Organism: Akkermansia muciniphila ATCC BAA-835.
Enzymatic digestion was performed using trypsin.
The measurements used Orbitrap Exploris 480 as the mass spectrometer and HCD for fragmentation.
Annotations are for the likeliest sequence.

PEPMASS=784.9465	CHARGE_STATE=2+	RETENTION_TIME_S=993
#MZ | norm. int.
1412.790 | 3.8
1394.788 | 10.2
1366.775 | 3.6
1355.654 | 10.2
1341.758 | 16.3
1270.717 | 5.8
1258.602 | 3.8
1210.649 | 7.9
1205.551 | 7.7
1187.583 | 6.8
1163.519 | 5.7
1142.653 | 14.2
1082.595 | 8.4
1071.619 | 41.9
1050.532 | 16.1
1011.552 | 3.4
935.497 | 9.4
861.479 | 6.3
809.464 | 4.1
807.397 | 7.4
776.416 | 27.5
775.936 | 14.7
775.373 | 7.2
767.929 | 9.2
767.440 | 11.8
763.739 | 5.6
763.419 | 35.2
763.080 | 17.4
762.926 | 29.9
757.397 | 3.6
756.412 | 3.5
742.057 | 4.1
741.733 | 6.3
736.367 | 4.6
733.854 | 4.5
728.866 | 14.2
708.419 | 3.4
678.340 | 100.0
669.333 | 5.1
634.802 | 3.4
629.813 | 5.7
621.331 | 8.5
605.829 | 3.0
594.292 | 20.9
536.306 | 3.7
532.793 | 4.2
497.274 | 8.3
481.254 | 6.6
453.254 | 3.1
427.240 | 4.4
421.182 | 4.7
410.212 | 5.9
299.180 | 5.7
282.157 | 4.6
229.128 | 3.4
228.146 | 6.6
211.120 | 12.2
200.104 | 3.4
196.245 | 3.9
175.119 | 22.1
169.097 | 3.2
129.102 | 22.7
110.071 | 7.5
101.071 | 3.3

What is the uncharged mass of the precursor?
Evaluating 2 × (m/z − 1.00728) gives 1567.878 Da.

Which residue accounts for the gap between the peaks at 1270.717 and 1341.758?
The peaks are 71.041 apart, matching alanine (A) with residue mass 71.037.

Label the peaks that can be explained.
{"y10": 1071.62, "y1": 175.12, "y13": 1341.76, "parent-18(2+)": 775.94, "y11": 1142.65, "b2-17": 211.12, "b14": 1394.79, "b11": 1082.60, "b10-18(2+)": 497.27, "b12": 1210.65, "b5-17": 481.25, "b2": 228.15, "y8": 861.48, "b4-17": 410.21, "y12": 1270.72, "b3": 299.18, "b3-17": 282.16, "b4": 427.24, "b11-18(2+)": 532.79, "b8": 809.46, "y10(2+)": 536.31, "a14": 1366.78, "y2-17": 229.13, "b7": 708.42, "b10": 1011.55, "immonium Q": 101.07, "b12(2+)": 605.83}

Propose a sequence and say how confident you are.
* ARAQAPITTTAQLAR	99%
Further peaks fit a co-eluting peptide: ITPAHDKADFEIGR, 2+, precursor 785.40. Ions: y5 621.33, y6 736.37, y7 807.40, y8 935.50, y10 1187.58